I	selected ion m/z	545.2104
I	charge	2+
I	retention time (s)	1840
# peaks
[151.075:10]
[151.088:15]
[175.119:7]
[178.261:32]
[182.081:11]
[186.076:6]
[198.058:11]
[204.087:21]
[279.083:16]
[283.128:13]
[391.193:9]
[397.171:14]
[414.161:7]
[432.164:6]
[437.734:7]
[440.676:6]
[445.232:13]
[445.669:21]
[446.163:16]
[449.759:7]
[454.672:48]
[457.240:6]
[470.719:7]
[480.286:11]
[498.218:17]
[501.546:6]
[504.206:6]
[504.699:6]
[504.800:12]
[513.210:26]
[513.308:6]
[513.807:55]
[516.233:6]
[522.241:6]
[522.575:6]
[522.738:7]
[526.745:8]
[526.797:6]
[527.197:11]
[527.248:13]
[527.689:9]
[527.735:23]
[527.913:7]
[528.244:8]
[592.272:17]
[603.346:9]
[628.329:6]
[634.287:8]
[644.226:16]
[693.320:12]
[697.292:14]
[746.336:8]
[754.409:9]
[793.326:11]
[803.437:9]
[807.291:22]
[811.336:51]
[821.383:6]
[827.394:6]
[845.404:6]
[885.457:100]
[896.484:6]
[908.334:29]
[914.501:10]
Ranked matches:
1) M(+15.99)MNGGHYTY (prob. 60%)
2) MM(+15.99)NGGHYTY (prob. 40%)
The peaks do not settle the modification site.
From protein: Parkinson disease protein 7 (PARK7, Q99497)
Taxon: Homo sapiens
Neutral mass: 1088.406 Da
Ions assigned (top candidate): 182.081 = y1; 279.083 = b2; 283.128 = y2; 397.171 = y7-H2O++; 445.669 = b8-H2O++; 446.163 = b8-NH3++; 454.672 = b8++; 513.210 = precursor-CH4SO++; 644.226 = b6; 697.292 = y6; 793.326 = y7-H2O; 807.291 = b7; 811.336 = y7; 908.334 = b8

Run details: The biological material was derived from Homo sapiens. Experimental condition: material: brain tumor tissue; clinical group: medulloblastoma; extract: HLA class I immunoprecipitation (W6/32). Digestion enzyme: none used. Instrument: Orbitrap Fusion Lumos; fragmentation: CID.